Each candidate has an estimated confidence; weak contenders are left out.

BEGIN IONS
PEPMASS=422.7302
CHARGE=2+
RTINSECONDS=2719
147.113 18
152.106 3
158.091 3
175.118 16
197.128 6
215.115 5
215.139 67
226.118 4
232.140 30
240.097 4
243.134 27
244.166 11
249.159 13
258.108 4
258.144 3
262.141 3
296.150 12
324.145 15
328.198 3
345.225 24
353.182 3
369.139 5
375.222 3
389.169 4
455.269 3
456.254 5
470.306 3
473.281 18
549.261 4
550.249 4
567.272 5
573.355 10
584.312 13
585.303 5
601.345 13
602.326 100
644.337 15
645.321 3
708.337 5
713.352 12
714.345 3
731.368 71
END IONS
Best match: LEEQLGR (confident, 99%)
Monoisotopic mass: 843.4450 Da; Mass error: +1.0 ppm; Share of listed intensity explained: 72%; Cleavages seen: 6 of 6; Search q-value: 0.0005; Order taken from the database: none
What each peak is:
  158.09 y1-NH3
  175.12 y1
  215.12 y2-NH3
  215.14 a2
  232.14 y2
  240.10 internal-EQ-H2O
  243.13 b2
  258.11 internal-EQ
  328.20 y3-NH3
  345.23 y3
  455.27 y4-H2O
  456.25 y4-NH3
  473.28 y4
  584.31 y5-H2O
  585.30 y5-NH3
  602.33 y5
  713.35 y6-H2O
  714.35 y6-NH3
  731.37 y6

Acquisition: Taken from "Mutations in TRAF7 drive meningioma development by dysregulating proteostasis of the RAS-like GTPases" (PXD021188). Species: Homo sapiens. Tryptic digests of meningeal cells; about 3 µg peptides on an Ultimate 3000 RSLCnano with in-house C18 column and 140 min gradient, coupled to a Q Exactive HF; data-dependent top-16 acquisition, positive mode, HCD. Conditions of this sample: material: primary meningeal cells; extract: tryptic digest, total proteome. Protease: trypsin. Measured on Q Exactive HF.